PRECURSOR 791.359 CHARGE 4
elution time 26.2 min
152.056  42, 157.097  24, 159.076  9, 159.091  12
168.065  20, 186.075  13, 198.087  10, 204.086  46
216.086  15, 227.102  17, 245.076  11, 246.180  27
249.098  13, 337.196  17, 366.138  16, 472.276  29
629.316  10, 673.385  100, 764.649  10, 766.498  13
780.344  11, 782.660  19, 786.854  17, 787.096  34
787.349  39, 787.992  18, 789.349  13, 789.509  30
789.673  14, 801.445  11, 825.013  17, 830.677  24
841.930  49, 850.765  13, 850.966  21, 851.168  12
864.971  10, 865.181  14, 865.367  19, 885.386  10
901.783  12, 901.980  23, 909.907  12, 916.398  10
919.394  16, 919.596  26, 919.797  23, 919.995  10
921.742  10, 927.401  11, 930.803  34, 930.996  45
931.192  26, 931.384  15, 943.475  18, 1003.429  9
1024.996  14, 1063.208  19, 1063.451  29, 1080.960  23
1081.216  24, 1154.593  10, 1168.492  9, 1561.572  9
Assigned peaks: 673.385 = y7, 337.196 = y7++, 801.445 = y8, 198.087 = b3++, 787.349 = b12++, 787.992 = b21+++, 830.677 = b22+++, 472.276 = y5-NH3, 249.098 = b2-NH3, 865.367 = b14-H2O++, 786.854 = precursor-H2O++++, 787.096 = precursor-NH3++++, 159.091 = Imm-W
Top hit: QHES[Phospho]KPDEWRLSSSADAN[Deamidated]GNAQPSSLAAK
Posterior probability: 0.40
Runners-up: QHES[Phospho]KPDEWRLSSSADANGN[Deamidated]AQPSSLAAK (0.05)

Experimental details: enzyme=trypsin. The fragments were produced by HCD.